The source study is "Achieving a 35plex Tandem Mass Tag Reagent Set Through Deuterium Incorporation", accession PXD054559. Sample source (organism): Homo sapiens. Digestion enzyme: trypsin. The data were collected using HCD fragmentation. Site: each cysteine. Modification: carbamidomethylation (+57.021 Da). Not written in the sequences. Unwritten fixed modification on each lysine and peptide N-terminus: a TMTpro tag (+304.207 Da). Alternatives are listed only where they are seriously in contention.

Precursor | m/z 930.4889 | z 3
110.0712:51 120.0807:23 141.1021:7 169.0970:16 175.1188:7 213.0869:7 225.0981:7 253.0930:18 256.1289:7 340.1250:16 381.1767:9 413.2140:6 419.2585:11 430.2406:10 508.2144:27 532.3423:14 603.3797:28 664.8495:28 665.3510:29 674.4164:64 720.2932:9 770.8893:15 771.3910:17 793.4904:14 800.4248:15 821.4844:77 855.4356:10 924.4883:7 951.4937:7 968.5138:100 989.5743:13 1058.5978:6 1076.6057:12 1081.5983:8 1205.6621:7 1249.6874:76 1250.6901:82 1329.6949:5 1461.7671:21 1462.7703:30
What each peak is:
110.0712 → imm H
120.0807 → imm F
141.1021 → int PA-CO
169.0970 → int PA
175.1188 → y1
213.0869 → int DP
225.0981 → int SH
253.0930 → int HD
256.1289 → int PAS
340.1250 → int SHD
381.1767 → int PDPA
413.2140 → y4-NH3
419.2585 → b1
430.2406 → y4
508.2144 → int PASHD
532.3423 → b2
603.3797 → b3
664.8495 → b10 2+
665.3510 → b10 2+ isotope
674.4164 → b4
770.8893 → b12 2+
771.3910 → b12 2+ isotope
793.4904 → a5
800.4248 → y8
821.4844 → b5
924.4883 → parent-H2O 3+
951.4937 → y10-NH3
968.5138 → y10
989.5743 → b7
1058.5978 → b8-H2O
1076.6057 → b8
1081.5983 → y11
1249.6874 → y13
1250.6901 → y13 isotope
1461.7671 → y15
1462.7703 → y15 isotope
Proposed peptide: NLAAFPASHDPDPAIPAPTATPSAR (0.99)
Matched intensity: 97%
Cleavages seen: 14 of 24
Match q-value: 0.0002
Protein's organism: Homo sapiens
Observed mass: 2788.445 Da
Stretches of unproven order: P6-A7, H9-D10, P11-D12, P13-A14, P16-A17, P18-T21, P22-A24